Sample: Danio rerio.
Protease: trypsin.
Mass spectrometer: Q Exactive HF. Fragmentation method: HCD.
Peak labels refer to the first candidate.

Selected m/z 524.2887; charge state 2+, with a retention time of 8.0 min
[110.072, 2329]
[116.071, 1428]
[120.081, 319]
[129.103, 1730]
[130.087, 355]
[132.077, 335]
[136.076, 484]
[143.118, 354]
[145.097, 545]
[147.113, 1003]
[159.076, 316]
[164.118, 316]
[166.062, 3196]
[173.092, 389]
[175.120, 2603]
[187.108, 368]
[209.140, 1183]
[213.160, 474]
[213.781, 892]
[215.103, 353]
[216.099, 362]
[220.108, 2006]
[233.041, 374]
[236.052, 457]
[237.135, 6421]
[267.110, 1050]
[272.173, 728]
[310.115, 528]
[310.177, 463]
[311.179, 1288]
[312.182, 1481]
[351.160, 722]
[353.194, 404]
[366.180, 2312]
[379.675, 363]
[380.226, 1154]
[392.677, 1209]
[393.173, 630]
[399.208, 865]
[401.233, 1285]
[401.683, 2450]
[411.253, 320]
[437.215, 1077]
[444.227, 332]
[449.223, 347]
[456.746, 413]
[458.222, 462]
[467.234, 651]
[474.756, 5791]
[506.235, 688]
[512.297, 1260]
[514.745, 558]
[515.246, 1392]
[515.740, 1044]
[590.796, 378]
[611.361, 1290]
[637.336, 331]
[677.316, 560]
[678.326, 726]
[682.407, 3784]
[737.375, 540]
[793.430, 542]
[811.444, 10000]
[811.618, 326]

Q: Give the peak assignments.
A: 175.12 = y1 +R, 312.18 = y2 +H, 399.21 = y3 +S, 512.30 = y4 +L, 611.36 = y5 +V, 682.41 = y6 +A, 811.44 = y7 +E, 474.76 = y8 2+ +H, 237.14 = b2 +VH, 366.18 = b3 +E, 437.22 = b4 +A, 793.43 = y7-H2O, 209.14 = a2, 213.16 = internal VL, 267.11 = internal HE, 110.07 = imm. H

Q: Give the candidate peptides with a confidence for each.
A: VHEAVLSHR
Reliability: firm, 99%

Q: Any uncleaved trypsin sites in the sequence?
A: None were missed.